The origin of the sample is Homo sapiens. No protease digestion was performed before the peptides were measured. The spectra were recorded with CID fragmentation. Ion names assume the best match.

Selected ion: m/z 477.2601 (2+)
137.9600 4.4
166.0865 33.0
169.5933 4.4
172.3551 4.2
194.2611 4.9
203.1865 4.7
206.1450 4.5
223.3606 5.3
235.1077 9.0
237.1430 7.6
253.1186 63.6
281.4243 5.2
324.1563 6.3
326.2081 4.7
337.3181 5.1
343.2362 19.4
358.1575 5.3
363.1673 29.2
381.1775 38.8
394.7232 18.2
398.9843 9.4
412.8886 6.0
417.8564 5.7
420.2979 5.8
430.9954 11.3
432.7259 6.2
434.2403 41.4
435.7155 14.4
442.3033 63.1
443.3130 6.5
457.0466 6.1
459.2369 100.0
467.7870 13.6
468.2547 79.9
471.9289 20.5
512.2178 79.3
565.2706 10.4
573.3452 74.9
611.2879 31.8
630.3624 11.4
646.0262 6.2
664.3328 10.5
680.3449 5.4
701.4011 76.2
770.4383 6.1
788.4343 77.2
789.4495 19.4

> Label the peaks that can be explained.
- 166.0865: y1
- 235.1077: y2-H2O
- 253.1186: y2
- 324.1563: y3
- 326.2081: b3-NH3
- 343.2362: b3
- 363.1673: y4-H2O
- 381.1775: y4
- 394.7232: b8^2+
- 442.3033: b4
- 468.2547: precursor-H2O^2+
- 512.2178: y5
- 573.3452: b5
- 611.2879: y6
- 630.3624: b6
- 701.4011: b7
- 788.4343: b8

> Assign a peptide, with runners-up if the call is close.
KTIVMGASF (confident)

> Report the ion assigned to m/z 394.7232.
Peak at m/z 394.7232, assigned b8^2+: the first 8 residues (KTIVMGAS), charge 2+.

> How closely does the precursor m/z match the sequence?
Expected m/z 477.2599; deviation +0.5 ppm.

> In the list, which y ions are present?
y1, y2, y3, y4, y5 and y6.

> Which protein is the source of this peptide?
Transaldolase (TALDO1, P37837), residues 230 to 238.